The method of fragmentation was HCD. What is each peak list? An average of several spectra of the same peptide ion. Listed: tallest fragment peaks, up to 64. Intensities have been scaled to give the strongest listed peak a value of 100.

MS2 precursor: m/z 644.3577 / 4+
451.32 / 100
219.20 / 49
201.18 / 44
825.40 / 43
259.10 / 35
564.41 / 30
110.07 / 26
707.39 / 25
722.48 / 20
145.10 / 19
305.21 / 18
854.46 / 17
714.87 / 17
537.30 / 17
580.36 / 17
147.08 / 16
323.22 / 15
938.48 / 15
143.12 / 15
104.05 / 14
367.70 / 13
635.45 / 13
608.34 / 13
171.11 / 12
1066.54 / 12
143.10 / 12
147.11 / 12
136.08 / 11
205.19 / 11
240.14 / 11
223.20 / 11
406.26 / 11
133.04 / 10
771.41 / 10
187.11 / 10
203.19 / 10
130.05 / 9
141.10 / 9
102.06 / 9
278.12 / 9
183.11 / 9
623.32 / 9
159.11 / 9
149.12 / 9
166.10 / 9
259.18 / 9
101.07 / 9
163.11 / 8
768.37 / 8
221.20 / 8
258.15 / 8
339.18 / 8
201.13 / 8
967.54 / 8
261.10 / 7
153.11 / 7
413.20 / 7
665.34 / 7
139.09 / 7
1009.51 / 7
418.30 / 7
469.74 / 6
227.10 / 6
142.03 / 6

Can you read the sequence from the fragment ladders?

The precursor has m/z 644.3577 and charge 4+, which gives a neutral mass of 2573.402 Da.

y ladder (C-terminus first), start = water + proton (19.018):
y1 451.32: +432.30 = K(+304.21)
y2 564.41: +113.09 = L/I
y3 635.45: +71.04 = A
y4 722.48: +87.03 = S
From: last y ion; to: whole peptide (MH+); difference: 1851.93 = a gap that this step does not resolve

b ions read from the N-terminal end; the starting point is a proton (1.007):
b1 406.26: +405.25 = T with the terminal +304.21
b2 537.30: +131.04 = M
b3 608.34: +71.04 = A
b(n) 768.37: +160.03 = a gap that could be C + G
b(n) 825.40: +57.03 = G
b(n) 938.48: +113.08 = L/I
b(n) 1009.51: +71.03 = A
b(n) 1066.54: +57.03 = G

Between the cleavages of b 1066.54 and y 722.48, by the precursor mass: 786.40 = a gap that this step does not resolve

From these steps alone: [iTRAQ8plex]-TMA<gap 160.03>GLAG<gap 786.40>SALK[iTRAQ8plex]. Mass does not tell L from I, so L stands for either.

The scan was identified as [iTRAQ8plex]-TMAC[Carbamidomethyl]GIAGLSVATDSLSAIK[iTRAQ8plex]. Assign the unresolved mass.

160.03 = C[Carbamidomethyl] (calculated 160.031)
786.40 = LSVATDSL (calculated 786.412)
Its calculated mass is 2573.402 Da, and the precursor gives 2573.402.

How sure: firm
Matched peaks: 104.05 -> immonium M, 133.04 -> immonium C(cam), 240.14 -> internal GLS-H2O, 258.15 -> internal GLS, 305.21 -> whole tag, 406.26 -> b1, 451.32 -> y1, 537.30 -> b2, 564.41 -> y2, 608.34 -> b3, 635.45 -> y3, 722.48 -> y4, 768.37 -> b4, 825.40 -> b5, 938.48 -> b6, 1009.51 -> b7, 1066.54 -> b8